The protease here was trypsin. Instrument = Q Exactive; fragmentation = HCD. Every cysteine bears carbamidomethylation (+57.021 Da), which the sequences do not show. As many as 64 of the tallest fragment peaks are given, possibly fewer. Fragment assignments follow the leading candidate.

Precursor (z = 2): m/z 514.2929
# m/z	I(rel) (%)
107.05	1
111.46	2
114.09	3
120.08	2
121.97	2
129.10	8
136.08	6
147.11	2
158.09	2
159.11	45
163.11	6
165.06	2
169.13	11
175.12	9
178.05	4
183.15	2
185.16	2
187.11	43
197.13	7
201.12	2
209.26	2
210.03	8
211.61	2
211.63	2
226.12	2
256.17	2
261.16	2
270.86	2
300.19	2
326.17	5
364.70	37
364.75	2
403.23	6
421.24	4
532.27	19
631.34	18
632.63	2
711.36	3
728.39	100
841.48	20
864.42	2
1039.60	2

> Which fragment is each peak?
175.12 y_1 +R
403.23 y_3 +VE
532.27 y_4 +E
631.34 y_5 +V
728.39 y_6 +P
364.70 y_6++
841.48 y_7 +L
421.24 y_7++
187.11 b_2 +SV
300.19 b_3 +L
158.09 y_1-NH3
711.36 y_6-NH3
159.11 a_2
169.13 int. PV-CO
197.13 int. PV
326.17 int. PVE

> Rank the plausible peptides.
SVLPVEVER [99%]

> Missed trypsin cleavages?
No missed cleavages.

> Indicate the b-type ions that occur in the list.
b2 and b3.